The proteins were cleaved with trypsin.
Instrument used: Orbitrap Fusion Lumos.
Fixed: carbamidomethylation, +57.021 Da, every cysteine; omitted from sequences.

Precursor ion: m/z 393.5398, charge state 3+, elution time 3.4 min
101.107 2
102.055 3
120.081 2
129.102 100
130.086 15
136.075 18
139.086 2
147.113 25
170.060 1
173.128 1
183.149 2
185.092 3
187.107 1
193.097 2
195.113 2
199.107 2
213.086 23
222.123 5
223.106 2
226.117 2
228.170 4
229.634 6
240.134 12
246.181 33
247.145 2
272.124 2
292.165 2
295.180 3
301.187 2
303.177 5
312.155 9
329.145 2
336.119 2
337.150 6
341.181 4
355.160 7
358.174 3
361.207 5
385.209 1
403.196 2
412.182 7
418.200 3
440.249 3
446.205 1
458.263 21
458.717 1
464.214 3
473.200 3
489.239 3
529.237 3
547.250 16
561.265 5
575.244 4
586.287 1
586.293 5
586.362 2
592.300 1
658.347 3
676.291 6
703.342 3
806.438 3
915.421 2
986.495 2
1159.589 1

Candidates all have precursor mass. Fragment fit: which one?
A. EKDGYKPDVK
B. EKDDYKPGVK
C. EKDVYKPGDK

A; EKDGYKPDVK. How many b and y ions match? 6 for A, 3 for B and 2 for C.

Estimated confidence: 99%
Ion assignments:
ion	m/z
y1-H2O	129.102
y2	246.181
y1	147.113
y4	458.263
imm. Y	136.075
y1-NH3	130.086
b2-H2O	240.134
internal-PDV	312.155
b4-H2O	412.182
b3-H2O	355.160
y4^2	229.634
y3	361.207
internal-KPD	341.181
b5-H2O	575.244
y2-H2O	228.170
a1	102.055
y4-H2O	440.249
internal-KDGY	464.214
y7	806.438
b6-H2O	703.342
b8-H2O	915.421
internal-DGY	336.119
imm. K	101.107